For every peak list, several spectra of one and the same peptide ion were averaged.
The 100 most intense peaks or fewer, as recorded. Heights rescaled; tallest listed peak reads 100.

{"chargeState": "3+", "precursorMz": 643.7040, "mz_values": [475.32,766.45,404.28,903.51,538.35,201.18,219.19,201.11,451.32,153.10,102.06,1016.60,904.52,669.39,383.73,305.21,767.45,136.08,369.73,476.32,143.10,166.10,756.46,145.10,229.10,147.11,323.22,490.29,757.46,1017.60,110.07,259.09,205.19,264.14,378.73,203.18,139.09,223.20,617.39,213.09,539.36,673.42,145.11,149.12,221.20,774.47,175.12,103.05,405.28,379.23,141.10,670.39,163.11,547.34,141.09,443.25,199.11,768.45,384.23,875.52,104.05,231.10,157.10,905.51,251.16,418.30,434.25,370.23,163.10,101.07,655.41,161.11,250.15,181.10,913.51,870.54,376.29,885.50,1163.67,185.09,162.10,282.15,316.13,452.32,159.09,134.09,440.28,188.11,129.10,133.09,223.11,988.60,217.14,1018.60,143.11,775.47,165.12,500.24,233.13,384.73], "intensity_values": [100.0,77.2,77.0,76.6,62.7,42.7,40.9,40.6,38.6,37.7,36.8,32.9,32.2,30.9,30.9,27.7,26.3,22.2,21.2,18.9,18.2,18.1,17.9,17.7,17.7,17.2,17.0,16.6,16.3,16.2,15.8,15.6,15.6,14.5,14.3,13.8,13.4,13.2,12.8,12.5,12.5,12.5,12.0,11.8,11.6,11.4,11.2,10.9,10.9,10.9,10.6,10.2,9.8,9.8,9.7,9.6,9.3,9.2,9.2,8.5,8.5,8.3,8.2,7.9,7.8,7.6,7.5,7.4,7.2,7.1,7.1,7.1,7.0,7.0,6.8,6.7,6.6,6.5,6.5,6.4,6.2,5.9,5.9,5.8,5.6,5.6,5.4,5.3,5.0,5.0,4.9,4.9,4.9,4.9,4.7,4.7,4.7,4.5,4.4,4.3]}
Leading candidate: (+304.21)-VAPTTELFPMSK(+304.21)
Match confidence: very high
Elemental formula: C74[13C]14H145N19[15N]2O24S
Taxon: Escherichia coli
Order taken from the database: P3-T4
Peak assignments:
m/z 102.06: imm. E
m/z 104.05: imm. M
m/z 181.10: internal PT-H2O
m/z 199.11: internal PT
m/z 201.11: internal PM-CO
m/z 213.09: internal TE-H2O
m/z 229.10: internal PM
m/z 231.10: internal TE
m/z 305.21: cleaved tag
m/z 316.13: internal PMS
m/z 376.29: a1
m/z 383.73: y4²⁺
m/z 384.23: y4²⁺ iso1
m/z 384.73: y4²⁺ iso2
m/z 404.28: b1
m/z 405.28: b1 iso1
m/z 451.32: y1
m/z 452.32: y1 iso1
m/z 475.32: b2
m/z 476.32: b2 iso1
m/z 538.35: y2
m/z 539.36: y2 iso1
m/z 655.41: b4-H2O
m/z 669.39: y3
m/z 670.39: y3 iso1
m/z 673.42: b4
m/z 756.46: b5-H2O
m/z 757.46: b5-H2O iso1
m/z 766.45: y4
m/z 767.45: y4 iso1
m/z 768.45: y4 iso2
m/z 774.47: b5
m/z 775.47: b5 iso1
m/z 875.52: a6
m/z 885.50: b6-H2O
m/z 903.51: b6
m/z 904.52: b6 iso1
m/z 905.51: b6 iso2
m/z 913.51: y5
m/z 988.60: a7
m/z 1016.60: b7
m/z 1017.60: b7 iso1
m/z 1018.60: b7 iso2
m/z 1163.67: b8

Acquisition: Organism(s): Escherichia coli. Peptides were fragmented with HCD.